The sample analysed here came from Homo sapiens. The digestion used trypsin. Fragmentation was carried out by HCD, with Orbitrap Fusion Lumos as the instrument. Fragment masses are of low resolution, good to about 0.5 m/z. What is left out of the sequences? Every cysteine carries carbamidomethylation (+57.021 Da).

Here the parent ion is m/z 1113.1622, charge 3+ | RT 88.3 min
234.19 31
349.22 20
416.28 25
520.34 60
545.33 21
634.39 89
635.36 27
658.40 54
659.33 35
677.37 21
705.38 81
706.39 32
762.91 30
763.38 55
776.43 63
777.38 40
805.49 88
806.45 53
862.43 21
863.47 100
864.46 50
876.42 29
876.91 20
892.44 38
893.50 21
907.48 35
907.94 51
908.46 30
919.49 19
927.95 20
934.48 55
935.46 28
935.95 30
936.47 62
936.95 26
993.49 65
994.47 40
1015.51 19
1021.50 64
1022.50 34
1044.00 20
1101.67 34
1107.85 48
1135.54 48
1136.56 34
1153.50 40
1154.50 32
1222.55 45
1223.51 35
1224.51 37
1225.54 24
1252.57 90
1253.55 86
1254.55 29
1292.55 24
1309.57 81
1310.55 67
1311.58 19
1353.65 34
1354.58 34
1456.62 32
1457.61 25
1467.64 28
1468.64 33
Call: RGSDELFSTCVTNGPFIM(ox)SSNSASAANGNDSK, 99%
Modified residues: oxidation on M18
Calculated mass: 3336.4623 Da
Error: +0.7 ppm
Matched intensity: 76%
Bonds covered: 24 of 31
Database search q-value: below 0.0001
From protein: Polypyrimidine tract-binding protein 1 (PTBP1, P26599)
Observed mass: 3336.465 Da
Order not fixed by the main ion series: R1-D4, P15-I17, G28-N29, S31-K32
Explained peaks:
- y9, 863.47
- b11, 1252.57
- y6, 634.39
- b7, 805.49
- b11 iso1, 1253.55
- y14, 1309.57
- y7, 705.38
- y14 iso1, 1310.55
- b9, 993.49
- y11, 1021.50
- y8, 776.43
- y5, 520.34
- y10, 934.48
- b6, 658.40
- b7 iso1, 806.45
- y9 iso1, 864.46
- y12, 1135.54
- y13, 1222.55
- b10, 1153.50
- y8 iso1, 777.38
- b9 iso1, 994.47
- b8, 892.44
- y13 iso1, 1223.51
- y18^2+, 907.48
- b12, 1353.65
- y11 iso1, 1022.50
- y12 iso1, 1136.56
- b12 iso1, 1354.58
- y7 iso1, 706.39
- b10 iso1, 1154.50
- y15, 1456.62
- y2, 234.19
- y19^2+, 935.95
- b14^2+, 762.91
- y10 iso1, 935.46
- b13, 1467.64
- y6 iso1, 635.36
- y15 iso1, 1457.61
- b4, 416.28
- y14-NH3, 1292.55
- b12^2+, 677.37
- b5, 545.33
- b8 iso1, 893.50
- y3, 349.22